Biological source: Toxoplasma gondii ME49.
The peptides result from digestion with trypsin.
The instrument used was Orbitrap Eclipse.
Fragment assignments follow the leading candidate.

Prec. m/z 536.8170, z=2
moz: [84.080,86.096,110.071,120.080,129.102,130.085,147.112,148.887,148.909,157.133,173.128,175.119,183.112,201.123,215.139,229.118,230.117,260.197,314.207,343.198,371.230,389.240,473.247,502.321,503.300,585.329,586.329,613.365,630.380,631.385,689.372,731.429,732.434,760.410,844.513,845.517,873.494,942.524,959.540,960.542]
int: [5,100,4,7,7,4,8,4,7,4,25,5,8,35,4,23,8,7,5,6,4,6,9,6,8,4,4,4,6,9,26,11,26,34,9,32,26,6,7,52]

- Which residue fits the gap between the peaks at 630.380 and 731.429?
  gap=101.049; residue=threonine (T); residue mass=101.048

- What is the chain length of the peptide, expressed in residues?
  A total of 9 residues.

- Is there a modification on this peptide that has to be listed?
  No, none to report.

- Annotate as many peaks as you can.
  147.112 → y1 +K
260.197 → y2 +L
389.240 → y3 +E
502.321 → y4 +I
630.380 → y5 +Q
731.429 → y6 +T
844.513 → y7 +L
959.540 → y8 +D
229.118 → b2 +ID
129.102 → y1-H2O
130.085 → y1-NH3
371.230 → y3-H2O
201.123 → a2
314.207 → a3
215.139 → int LT
343.198 → int LTQ
84.080 → imm. K-NH3
86.096 → imm. L/I

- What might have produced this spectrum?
  IDLTQIELK [0.99]

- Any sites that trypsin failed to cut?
  Zero.

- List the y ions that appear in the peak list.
  y1, y2, y3, y4, y5, y6, y7 and y8.

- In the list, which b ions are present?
  b2.